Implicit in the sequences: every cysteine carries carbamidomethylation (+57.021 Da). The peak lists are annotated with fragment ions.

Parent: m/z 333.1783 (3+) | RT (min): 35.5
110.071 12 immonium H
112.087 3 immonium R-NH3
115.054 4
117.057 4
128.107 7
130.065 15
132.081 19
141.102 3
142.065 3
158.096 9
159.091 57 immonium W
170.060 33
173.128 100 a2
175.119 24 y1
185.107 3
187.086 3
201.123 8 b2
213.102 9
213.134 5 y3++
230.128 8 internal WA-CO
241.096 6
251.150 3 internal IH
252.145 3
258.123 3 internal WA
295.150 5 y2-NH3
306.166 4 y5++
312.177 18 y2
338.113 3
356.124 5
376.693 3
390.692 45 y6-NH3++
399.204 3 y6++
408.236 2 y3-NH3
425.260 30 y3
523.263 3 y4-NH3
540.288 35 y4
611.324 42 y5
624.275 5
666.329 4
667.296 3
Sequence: SLWADIHR - 99%
Theoretical neutral mass: 996.5141 Da
Mass error: -1.0 ppm
Backbone bonds with an ion: 6 of 7
Order not fixed by the main ion series: S1-L2

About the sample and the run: The sample analysed here came from Homo sapiens. Fragmentation mode: HCD.